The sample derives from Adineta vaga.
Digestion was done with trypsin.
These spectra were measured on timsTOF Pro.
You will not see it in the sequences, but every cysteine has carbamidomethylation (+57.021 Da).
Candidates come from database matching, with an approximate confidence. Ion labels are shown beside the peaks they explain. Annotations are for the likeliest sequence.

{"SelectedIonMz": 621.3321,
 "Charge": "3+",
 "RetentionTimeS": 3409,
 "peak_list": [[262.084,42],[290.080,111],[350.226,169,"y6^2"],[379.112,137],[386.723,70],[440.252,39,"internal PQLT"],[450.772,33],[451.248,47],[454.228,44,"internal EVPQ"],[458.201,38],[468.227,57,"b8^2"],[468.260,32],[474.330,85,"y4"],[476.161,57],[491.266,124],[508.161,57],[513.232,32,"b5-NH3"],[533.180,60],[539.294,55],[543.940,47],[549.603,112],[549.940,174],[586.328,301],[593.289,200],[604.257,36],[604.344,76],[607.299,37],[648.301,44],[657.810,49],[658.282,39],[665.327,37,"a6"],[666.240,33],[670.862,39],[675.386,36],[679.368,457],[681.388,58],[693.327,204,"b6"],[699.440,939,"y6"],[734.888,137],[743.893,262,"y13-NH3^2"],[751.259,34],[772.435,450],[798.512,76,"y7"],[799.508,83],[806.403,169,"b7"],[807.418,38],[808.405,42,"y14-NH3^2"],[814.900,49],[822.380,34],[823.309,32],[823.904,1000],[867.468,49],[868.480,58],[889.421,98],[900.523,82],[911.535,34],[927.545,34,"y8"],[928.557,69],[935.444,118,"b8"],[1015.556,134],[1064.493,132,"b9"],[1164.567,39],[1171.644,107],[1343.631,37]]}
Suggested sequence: TKENGYLEEVPQLTIK
Confidence in the match: 90%
Elemental formula: C83H136N20O28
Precursor mass error: -4.7 ppm
Matched intensity: 32%
Bond coverage: 6 of 15
Observed mass: 1860.974 Da
Order not shown by the fragments: T1-Y6, P11-Q12, L13-K16